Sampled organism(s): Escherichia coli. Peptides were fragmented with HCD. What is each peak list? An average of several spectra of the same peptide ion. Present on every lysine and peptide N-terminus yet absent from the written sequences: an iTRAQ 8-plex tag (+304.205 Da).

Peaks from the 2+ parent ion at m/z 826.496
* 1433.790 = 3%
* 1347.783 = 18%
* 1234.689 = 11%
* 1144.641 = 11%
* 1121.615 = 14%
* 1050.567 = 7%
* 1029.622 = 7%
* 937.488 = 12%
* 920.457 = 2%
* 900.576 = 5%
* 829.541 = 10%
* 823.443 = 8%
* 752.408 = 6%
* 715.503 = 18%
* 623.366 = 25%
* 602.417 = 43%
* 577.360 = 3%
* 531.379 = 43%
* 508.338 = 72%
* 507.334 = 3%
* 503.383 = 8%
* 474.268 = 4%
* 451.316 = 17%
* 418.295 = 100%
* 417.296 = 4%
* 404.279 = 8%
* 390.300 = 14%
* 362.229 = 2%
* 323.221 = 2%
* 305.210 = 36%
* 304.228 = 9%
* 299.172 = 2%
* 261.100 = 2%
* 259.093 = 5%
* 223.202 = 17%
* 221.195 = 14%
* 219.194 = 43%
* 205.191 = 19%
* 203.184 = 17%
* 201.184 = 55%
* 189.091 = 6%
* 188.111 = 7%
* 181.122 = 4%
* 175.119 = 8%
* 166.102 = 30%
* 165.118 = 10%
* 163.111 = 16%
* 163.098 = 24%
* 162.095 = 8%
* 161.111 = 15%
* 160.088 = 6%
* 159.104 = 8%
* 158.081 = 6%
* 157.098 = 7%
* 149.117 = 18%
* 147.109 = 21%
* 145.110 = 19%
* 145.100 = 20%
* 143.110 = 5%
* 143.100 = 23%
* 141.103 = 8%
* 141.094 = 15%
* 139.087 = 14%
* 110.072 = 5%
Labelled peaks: {"451.316": "y1", "508.338": "y2", "623.366": "y3", "752.408": "y4", "823.443": "y5", "937.488": "y6", "1050.567": "y7", "1121.615": "y8", "1234.689": "y9", "418.295": "b1", "531.379": "b2", "602.417": "b3", "715.503": "b4", "829.541": "b5", "900.576": "b6", "1029.622": "b7", "1144.641": "b8", "920.457": "y6-NH3", "390.300": "a1", "503.383": "a2", "299.172": "int. AIN", "305.210": "cleaved tag"}
Sequence: LIAINAEN[+0.9840]GK
Assignment confidence: high, 99%
Lower-ranked matches: n/a
Bond coverage: 9 of 9 | Order taken from the database: none